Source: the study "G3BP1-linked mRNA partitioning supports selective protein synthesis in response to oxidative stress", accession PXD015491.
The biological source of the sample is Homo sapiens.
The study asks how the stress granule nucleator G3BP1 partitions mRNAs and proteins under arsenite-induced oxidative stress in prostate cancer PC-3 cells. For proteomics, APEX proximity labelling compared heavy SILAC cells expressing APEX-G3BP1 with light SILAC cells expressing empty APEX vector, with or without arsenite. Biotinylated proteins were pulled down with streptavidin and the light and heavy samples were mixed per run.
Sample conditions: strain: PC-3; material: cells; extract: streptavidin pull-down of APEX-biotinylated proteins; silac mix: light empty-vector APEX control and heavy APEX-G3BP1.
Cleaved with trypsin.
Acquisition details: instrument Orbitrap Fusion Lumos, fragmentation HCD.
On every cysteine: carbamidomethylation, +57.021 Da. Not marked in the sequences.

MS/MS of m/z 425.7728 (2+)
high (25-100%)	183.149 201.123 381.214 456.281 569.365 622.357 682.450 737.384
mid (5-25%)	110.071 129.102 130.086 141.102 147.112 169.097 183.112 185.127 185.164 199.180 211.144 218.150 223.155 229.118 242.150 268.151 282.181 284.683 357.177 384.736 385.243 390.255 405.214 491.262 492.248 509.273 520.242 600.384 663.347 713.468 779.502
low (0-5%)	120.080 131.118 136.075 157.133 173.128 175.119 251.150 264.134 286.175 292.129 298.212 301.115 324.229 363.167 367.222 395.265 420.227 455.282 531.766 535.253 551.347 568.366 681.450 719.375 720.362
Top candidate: APIIAVTR(+10)
Conf.: 0.99
PTMs: a heavy SILAC label on R8
Formula: C32[13C]6H69N7[15N]4O10
Monoisotopic mass: 849.5312 Da
Mass error: -0.1 ppm
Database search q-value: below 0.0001
From protein: Pyruvate kinase PKM (PKM, P14618)
Position in protein: 448-455
Species: Homo sapiens
Observed mass: 849.531 Da
Order taken from the database: none
Assignments: 569.365 = y5 | 682.450 = y6 | 456.281 = y4 | 183.149 = int. PI-CO | 201.123 = int. VT | 169.097 = b2 | 141.102 = a2 | 211.144 = int. PI | 183.112 = int. VT-H2O | 385.243 = y3 | 185.127 = y1 | 390.255 = y7^2 | 282.181 = b3 | 779.502 = y7 | 395.265 = b4 | 324.229 = int. PII | 286.175 = y2 | 298.212 = int. IIA | 173.128 = int. VT-CO